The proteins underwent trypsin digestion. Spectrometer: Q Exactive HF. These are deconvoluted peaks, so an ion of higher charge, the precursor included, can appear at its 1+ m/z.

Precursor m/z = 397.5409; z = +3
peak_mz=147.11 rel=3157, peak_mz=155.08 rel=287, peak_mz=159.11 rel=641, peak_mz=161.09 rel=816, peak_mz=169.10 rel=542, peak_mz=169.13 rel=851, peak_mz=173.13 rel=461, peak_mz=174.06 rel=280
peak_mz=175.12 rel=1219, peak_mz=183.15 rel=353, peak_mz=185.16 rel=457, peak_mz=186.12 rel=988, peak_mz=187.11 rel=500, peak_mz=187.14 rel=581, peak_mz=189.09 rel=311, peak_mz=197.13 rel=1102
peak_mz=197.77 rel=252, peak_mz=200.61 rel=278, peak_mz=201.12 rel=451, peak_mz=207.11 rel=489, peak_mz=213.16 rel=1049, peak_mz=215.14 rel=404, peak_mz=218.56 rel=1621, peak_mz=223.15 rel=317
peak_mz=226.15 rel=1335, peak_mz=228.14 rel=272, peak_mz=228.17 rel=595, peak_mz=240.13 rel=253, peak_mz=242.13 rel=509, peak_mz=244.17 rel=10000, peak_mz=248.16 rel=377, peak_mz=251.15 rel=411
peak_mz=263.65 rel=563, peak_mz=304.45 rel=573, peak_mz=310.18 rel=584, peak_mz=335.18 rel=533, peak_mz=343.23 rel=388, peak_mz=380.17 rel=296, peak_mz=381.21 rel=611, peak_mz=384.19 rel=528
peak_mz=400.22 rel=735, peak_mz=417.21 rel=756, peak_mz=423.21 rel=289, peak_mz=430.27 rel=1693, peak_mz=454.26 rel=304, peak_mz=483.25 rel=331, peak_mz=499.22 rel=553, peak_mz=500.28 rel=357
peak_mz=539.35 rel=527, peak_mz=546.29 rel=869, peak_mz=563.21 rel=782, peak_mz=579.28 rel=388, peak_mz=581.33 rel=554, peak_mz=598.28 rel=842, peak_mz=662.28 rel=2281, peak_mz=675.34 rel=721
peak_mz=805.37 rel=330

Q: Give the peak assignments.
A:
147.11	y1 +K
244.17	y2 +P
343.23	y3 +V
430.27	y4 +S
228.17	b2 +VK
400.22	b4 +GD
200.61	b4++
662.28	b6 +M(+15.99)D
226.15	y2-H2O
598.28	b6-CH4SO
159.11	internal-VS-CO
169.10	internal-VS-H2O
169.13	internal-VP-CO
186.12	internal-KG
187.11	internal-VS
197.13	internal-VP

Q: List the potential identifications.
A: VKGDM(+15.99)DVSVPK [0.99]

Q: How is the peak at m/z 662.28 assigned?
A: Identity of m/z 662.28: b6 - the first 6 residues (VKGDMD), charge 1+.

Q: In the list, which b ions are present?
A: b2, b4 and b6.

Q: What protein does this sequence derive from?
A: Neuroblast differentiation-associated protein AHNAK (AHNAK, Q09666), residues 1667 to 1677.